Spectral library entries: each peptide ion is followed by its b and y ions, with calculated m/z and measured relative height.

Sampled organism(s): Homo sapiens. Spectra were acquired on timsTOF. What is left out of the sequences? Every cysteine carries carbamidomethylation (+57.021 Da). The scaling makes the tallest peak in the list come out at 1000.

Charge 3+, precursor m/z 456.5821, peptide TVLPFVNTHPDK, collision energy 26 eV
201.12/153 <b2>
262.14/157 <y2>
359.19/271 <y3>
496.25/96 <y4>
527.77/1000 <y9^2>
584.31/372 <y10^2>
597.30/194 <y5>
711.34/247 <y6>
810.41/231 <y7>
957.48/123 <y8>
1054.53/178 <y9>

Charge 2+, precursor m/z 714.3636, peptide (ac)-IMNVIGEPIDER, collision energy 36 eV
287.14/165 <b2>
304.16/227 <y2>
401.19/1000 <b3>
419.19/115 <y3>
500.25/745 <b4>
532.27/132 <y4>
613.34/434 <b5>
629.33/454 <y5>
670.36/140 <b6>
758.37/137 <y6>
799.40/129 <b7>
815.39/739 <y7>
928.47/787 <y8>
1027.54/177 <y9>
1124.57/104 <b10>
1141.58/493 <y10>
1253.61/185 <b11>
1272.63/132 <y11>

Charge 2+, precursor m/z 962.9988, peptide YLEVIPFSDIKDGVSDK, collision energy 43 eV
406.20/1000 <b3>
505.26/545 <y5>
505.27/321 <b4>
618.35/597 <b5>
862.47/246 <b7>
949.50/627 <b8>
1307.65/463 <y12>
1663.86/202 <b15>

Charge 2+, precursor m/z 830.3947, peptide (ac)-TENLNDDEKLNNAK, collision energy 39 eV
273.11/965 <b2>
332.19/583 <y3>
387.15/1000 <b3>
446.24/730 <y4>
500.24/1000 <b4>
559.32/539 <y5>
687.41/705 <y6>
729.30/652 <b6>
816.46/487 <y7>
931.48/426 <y8>
973.37/800 <b8>
1046.51/652 <y9>
1160.55/878 <y10>
1273.64/522 <y11>
1387.68/409 <y12>
1442.64/365 <b12>

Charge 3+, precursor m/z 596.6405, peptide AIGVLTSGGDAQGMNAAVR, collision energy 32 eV
242.15/302 <b3>
274.19/258 <y2>
341.22/484 <b4>
345.22/94 <y3>
416.26/320 <y4>
423.72/296 <y8^2>
454.30/155 <b5>
530.30/751 <y5>
545.26/117 <y11^2>
555.35/208 <b6>
642.38/238 <b7>
661.35/320 <y6>
667.81/197 <y14^2>
718.37/1000 <y7>
724.35/220 <y15^2>
756.43/243 <b9>
846.43/936 <y8>
858.94/393 <y18^2>
871.45/199 <b10>
917.46/270 <y9>
942.49/155 <b11>
1032.49/202 <y10>
1127.57/199 <b13>
1146.53/214 <y12>
1233.56/170 <y13>
1334.61/82 <y14>
1447.70/273 <y15>

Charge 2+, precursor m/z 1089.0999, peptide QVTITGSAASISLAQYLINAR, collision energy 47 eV
246.16/612 <y2>
329.18/955 <b3>
360.20/918 <y3>
442.27/888 <b4>
473.28/813 <y4>
543.31/993 <b5>
586.37/1000 <y5>
600.34/545 <b6>
687.37/396 <b7>
749.43/589 <y6>
758.40/560 <b8>
829.44/433 <b9>
877.49/903 <y7>
916.47/478 <b10>
948.53/545 <y8>
1029.56/545 <b11>
1061.61/269 <y9>
1116.59/433 <b12>
1148.64/485 <y10>
1229.67/410 <b13>
1261.73/448 <y11>
1300.71/202 <b14>
1348.76/597 <y12>
1419.80/231 <y13>
1490.83/866 <y14>
1577.86/485 <y15>
1634.89/433 <y16>

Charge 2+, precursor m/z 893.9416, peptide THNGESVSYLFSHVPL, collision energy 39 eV
229.15/1000 <y2>
239.11/450 <b2>
328.22/192 <y3>
353.16/345 <b3>
410.18/201 <b4>
465.28/354 <y4>
552.31/524 <y5>
699.38/144 <y6>
725.32/327 <b7>
975.42/258 <b9>
1062.56/170 <y9>
1248.66/253 <y11>
1459.66/210 <b13>
1548.77/131 <y14>
1558.73/210 <b14>

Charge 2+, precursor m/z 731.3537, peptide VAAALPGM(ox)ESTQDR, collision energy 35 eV
242.15/429 <b3>
313.19/282 <b4>
418.20/234 <y3>
426.27/78 <b5>
519.25/279 <y4>
523.32/186 <b6>
606.28/369 <y5>
735.33/507 <y6>
939.38/135 <y8>
1036.44/1000 <y9>
1149.52/285 <y10>
1172.56/90 <b12>
1220.56/111 <y11>
1291.59/195 <y12>

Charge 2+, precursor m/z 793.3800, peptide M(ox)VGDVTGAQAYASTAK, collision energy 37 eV
218.15/724 <y2>
247.11/397 <b2>
406.23/654 <y4>
419.16/564 <b4>
477.27/654 <y5>
518.23/782 <b5>
619.28/289 <b6>
640.33/468 <y6>
676.30/224 <b7>
711.37/442 <y7>
747.33/647 <b8>
839.43/506 <y8>
875.39/609 <b9>
910.46/186 <y9>
946.43/295 <b10>
967.48/609 <y10>
1068.53/282 <y11>
1109.49/289 <b11>
1167.60/1000 <y12>
1180.53/385 <b12>
1282.63/532 <y13>
1339.65/147 <y14>
1438.72/481 <y15>

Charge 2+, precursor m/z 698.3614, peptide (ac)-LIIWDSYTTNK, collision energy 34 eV
269.19/1000 <b2>
362.20/251 <y3>
382.27/284 <b3>
463.25/453 <y4>
568.35/225 <b4>
626.31/212 <y5>
683.38/125 <b5>
713.35/251 <y6>
828.37/228 <y7>
1014.45/333 <y8>
1127.54/135 <y9>
1240.62/263 <y10>